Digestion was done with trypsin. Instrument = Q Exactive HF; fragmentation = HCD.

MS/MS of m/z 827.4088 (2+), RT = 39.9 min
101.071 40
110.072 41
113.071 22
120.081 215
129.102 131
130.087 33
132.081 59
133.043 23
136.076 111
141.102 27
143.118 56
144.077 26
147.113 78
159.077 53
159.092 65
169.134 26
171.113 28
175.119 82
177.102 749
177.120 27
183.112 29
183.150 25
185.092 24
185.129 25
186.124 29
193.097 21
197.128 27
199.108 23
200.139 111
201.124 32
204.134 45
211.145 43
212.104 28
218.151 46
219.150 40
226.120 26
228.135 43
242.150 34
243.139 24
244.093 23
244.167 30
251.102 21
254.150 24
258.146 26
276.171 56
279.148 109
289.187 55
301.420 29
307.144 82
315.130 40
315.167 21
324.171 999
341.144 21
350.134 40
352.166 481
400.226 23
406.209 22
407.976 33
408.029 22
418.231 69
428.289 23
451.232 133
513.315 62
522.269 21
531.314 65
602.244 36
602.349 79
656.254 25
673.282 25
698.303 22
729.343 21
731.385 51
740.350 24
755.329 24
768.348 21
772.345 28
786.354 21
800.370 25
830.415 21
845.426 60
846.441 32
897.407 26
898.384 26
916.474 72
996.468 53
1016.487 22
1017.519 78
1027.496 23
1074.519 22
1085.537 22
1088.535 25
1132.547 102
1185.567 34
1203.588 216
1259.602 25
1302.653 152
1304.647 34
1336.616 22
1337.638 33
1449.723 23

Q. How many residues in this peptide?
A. 15 amino acid residues.

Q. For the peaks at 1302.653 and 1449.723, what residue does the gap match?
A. The match is phenylalanine (F): gap 147.070, residue mass 147.068.

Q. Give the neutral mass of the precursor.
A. Using (m/z − 1.00728) × 2, the mass is 1652.803 Da.

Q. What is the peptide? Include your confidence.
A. [Carbamidomethyl]-FFVADTANEALEAAK [strong]

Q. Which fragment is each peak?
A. Imm-F (120.08), y1-H2O (129.10), y1-NH3 (130.09), internal VA-CO (143.12), y1 (147.11), internal VA (171.11), a1 (177.10), internal AL (185.13), y2-H2O (200.14), y2-NH3 (201.12), y2 (218.15), internal NE (244.09), y3 (289.19), internal ANE (315.13), a2 (324.17), b2 (352.17), y4 (418.23), b3 (451.23), b4 (522.27), y5 (531.31), y6 (602.35), y7 (731.39), y9 (916.47), y10 (1017.52), y11 (1132.55), y12-H2O (1185.57), y12 (1203.59), y13 (1302.65), y14 (1449.72)